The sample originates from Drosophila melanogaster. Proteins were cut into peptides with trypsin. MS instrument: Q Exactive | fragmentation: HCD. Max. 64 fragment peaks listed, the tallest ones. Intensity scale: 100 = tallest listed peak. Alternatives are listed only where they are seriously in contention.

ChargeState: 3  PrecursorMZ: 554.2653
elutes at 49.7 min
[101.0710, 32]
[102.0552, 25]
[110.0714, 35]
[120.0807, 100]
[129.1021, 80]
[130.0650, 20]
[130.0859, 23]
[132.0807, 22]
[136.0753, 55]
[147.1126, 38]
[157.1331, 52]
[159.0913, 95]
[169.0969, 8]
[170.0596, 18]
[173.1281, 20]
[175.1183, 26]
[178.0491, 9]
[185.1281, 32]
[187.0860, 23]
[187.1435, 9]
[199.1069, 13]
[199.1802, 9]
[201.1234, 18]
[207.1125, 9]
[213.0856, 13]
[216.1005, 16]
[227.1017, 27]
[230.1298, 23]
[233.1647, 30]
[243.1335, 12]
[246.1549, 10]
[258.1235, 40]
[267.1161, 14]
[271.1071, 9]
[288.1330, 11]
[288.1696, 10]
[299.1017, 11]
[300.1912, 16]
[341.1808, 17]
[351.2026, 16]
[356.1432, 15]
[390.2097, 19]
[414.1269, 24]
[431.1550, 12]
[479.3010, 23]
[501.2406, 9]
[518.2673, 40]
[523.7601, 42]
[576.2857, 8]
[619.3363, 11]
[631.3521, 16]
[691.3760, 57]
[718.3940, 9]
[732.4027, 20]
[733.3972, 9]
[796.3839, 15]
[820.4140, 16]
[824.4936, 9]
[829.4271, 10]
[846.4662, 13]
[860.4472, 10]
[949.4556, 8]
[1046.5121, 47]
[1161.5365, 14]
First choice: IAWEDPEEPDKGFK
Confidence: firm
Competing matches: none
Molecular formula: C76H109N17O25; Calculated monoisotopic mass: 1659.7781 Da; Precursor error: -2.4 ppm; Explained intensity: 47%; Backbone bonds with an ion: 9 of 13; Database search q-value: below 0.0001; Residues whose order the peaks leave open: I1-A2, W3-E4, P9-D10, G12-F13
Annotation: 120.0807 = F immonium | 159.0913 = W immonium | 129.1021 = y1-H2O | 691.3760 = y6 | 157.1331 = a2 | 1046.5121 = y9 | 523.7601 = y9 2+ | 147.1126 = y1 | 185.1281 = b2 | 102.0552 = E immonium | 479.3010 = y4 | 130.0859 = y1-NH3 | 341.1808 = int(PDK) | 820.4140 = y7 | 351.2026 = y3 | 356.1432 = int(PEE) | 1161.5365 = y10 | 431.1550 = int(WED) | 949.4556 = y8